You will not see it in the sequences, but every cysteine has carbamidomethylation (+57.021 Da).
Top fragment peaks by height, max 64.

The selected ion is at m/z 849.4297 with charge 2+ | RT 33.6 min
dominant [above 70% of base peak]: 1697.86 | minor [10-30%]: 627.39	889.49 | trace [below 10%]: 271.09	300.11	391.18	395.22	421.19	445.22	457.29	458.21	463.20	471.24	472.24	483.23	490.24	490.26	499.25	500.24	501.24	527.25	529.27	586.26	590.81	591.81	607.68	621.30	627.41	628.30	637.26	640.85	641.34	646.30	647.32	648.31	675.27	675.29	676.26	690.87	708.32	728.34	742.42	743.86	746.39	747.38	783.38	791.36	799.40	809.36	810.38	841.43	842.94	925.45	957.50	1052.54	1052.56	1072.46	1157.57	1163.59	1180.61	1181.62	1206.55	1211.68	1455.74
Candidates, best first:
1. TSETVQYFDGLGRPK | firm, 99%
Modifications: none
Formula: C75H116N20O25
Error: +1.6 ppm
Explained intensity: 65%
Cleavages seen: 7 of 14
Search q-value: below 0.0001
Observed mass: 1696.845 Da
Stretches of unproven order: T1-E3, T4-V5, G10-L11, G12-K15
Annotated peaks: 300.11: b3-H2O | 457.29: y4 | 500.24: b5-H2O | 590.81: y10(2+) | 627.39: y6 | 628.30: b6-H2O | 646.30: b6 | 690.87: y12(2+) | 742.42: y7 | 746.39: y13-H2O(2+) | 791.36: b7-H2O | 809.36: b7 | 889.49: y8 | 1052.56: y9 | 1163.59: y10-NH3 | 1180.61: y10 | 1181.62: y10 M+1 | 1697.86: p

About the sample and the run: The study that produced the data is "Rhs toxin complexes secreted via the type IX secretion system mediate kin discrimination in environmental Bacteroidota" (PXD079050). organism=Chryseobacterium nematophagum. The protease here was trypsin. Acquisition was done on timsTOF HT.